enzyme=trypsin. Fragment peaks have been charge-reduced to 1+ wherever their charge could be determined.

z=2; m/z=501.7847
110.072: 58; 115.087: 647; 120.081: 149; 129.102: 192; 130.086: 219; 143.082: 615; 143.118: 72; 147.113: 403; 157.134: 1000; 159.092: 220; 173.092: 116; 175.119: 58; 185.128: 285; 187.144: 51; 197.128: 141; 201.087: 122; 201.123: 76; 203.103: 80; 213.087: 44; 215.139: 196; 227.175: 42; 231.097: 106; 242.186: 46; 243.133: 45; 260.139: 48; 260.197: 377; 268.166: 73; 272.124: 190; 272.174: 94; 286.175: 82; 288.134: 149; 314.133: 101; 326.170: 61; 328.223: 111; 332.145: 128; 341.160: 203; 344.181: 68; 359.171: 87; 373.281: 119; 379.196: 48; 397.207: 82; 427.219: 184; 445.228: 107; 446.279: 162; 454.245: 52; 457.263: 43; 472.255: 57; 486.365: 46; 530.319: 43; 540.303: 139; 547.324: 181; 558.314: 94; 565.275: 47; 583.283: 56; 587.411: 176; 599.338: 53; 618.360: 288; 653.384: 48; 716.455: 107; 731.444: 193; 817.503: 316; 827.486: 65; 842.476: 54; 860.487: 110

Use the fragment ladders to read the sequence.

Precursor m/z 501.7847, charge 2+, neutral mass 1001.555 Da.

y series, C-terminal residue first, counted from water plus a proton (19.018):
y1 147.113: +128.095 = K
y2 260.197: +113.084 = L/I
y3 446.279: +186.082 = W
y4 547.324: +101.045 = T
y5 618.360: +71.036 = A
y6 731.444: +113.084 = L/I
y7 860.487: +129.043 = E
How far from the last y ion to MH+? 142.08 = tentatively A + A

b ions, from the N-terminus, starting at a proton (1.007):
b2 143.082: +142.075 = tentatively A + A
b3 272.124: +129.042 = E

Together the steps give (142.075 Da)ELATWLK, with each open stretch written as its mass. Read L as L or I.

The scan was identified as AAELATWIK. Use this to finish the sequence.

- AA: calculated 142.074, observed 142.075
Calculated mass 1001.555 Da; observed 1001.555 Da.

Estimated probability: 0.99
Assignments:
* 115.087 = a(2)
* 143.082 = b(2)
* 147.113 = y(1)
* 260.197 = y(2)
* 618.360 = y(5)
* 159.092 = W immonium
* 130.086 = y(1)-NH3
* 341.160 = internal ATW-H2O
* 731.444 = y(6)
* 129.102 = y(1)-H2O
* 272.124 = b(3)
* 547.324 = y(4)
* 446.279 = y(3)
* 860.487 = y(7)
* 359.171 = internal ATW
* 286.175 = internal LAT
* 268.166 = internal LAT-H2O
* 472.255 = internal LATW
* 842.476 = y(7)-H2O
* 242.186 = y(2)-H2O
* 457.263 = y(8)-H2O(2+)